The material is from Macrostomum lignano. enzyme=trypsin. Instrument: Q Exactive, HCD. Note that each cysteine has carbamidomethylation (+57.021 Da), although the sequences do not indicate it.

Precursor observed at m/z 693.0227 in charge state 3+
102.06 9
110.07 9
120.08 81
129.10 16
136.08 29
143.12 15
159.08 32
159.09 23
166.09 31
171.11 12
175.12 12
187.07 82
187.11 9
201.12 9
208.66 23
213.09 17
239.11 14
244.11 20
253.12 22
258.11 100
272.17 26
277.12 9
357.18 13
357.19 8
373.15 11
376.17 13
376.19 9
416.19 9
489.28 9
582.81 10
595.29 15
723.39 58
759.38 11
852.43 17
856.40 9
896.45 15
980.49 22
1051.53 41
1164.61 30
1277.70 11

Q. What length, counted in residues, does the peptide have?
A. 19 amino acid residues.

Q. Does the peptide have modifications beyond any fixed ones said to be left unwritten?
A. No, there is none to report.

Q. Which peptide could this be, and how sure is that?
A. DAAVAEGWLLAQEPHLNSR, near certain

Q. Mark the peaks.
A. 102.06 E immonium, 110.07 H immonium, 143.12 int. AV-CO, 159.08 a2, 159.09 W immonium, 171.11 int. AV, 175.12 y1, 187.07 b2, 244.11 int. GW, 258.11 b3, 357.18 b4, 357.19 int. GWL, 373.15 int. EGW, 376.19 y3, 489.28 y4, 582.81 y10++, 723.39 y6, 852.43 y7, 980.49 y8, 1051.53 y9, 1164.61 y10, 1277.70 y11

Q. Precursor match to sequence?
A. The theoretical m/z is 693.0202, which gives an error of +3.6 ppm.